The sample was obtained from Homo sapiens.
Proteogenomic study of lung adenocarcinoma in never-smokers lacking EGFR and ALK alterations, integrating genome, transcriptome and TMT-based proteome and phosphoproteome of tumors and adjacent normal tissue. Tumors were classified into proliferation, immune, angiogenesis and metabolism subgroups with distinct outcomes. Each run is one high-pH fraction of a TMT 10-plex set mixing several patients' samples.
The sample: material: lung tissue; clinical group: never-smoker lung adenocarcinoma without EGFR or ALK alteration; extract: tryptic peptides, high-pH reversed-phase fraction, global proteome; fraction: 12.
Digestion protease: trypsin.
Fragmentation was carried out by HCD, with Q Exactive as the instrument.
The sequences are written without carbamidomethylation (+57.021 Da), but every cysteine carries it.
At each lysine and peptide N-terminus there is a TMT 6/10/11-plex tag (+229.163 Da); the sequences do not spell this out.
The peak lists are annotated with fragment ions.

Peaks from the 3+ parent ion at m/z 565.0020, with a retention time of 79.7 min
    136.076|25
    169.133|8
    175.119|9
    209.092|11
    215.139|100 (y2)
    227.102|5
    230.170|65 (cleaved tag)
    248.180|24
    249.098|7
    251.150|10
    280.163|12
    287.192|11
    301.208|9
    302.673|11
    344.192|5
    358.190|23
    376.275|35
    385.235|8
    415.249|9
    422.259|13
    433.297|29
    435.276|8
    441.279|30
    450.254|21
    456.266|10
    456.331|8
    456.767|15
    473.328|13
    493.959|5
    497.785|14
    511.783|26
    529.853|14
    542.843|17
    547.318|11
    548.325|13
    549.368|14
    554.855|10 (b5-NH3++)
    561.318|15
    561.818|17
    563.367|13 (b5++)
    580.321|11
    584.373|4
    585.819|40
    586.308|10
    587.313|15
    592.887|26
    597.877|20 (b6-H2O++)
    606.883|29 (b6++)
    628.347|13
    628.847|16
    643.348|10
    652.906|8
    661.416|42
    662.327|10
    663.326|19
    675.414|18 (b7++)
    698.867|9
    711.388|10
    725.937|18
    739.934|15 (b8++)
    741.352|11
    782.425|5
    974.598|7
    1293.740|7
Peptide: RKPVWSHEPV, probability 90%
Molecular formula: C73[13C]8H127N19[15N]2O18
Calculated mass: 1691.9877 Da
Error: -2.1 ppm
Organism: Homo sapiens
Order taken from the database: R1-W5, P9-V10